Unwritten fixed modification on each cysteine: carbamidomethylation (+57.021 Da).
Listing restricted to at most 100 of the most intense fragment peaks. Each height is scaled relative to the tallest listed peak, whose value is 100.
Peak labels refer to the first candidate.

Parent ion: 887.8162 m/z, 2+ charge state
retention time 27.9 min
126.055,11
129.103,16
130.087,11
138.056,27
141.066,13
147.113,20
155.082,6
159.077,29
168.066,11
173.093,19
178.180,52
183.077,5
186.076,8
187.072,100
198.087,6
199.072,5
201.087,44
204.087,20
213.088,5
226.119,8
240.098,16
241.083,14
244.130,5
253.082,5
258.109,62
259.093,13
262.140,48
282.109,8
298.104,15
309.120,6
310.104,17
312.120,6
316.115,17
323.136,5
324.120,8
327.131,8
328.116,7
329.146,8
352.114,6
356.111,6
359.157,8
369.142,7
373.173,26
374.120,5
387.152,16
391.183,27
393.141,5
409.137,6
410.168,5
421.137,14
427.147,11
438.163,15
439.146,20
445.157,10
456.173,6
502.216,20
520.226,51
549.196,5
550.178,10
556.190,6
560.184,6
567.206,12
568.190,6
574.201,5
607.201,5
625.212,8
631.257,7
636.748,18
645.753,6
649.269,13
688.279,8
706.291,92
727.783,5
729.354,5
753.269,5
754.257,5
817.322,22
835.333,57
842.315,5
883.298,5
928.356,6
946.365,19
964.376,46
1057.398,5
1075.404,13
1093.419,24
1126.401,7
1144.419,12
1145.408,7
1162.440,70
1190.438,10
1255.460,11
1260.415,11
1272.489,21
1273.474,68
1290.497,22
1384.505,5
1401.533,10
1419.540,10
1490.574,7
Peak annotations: none made
Best candidate: unknown

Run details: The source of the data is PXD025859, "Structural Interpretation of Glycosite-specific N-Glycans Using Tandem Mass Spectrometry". Sample details: organism: Mus musculus; material: brain; treatment: fucosidase. Protein digestion was performed with trypsin. Instrument: Orbitrap Fusion Lumos (fragmentation by HCD).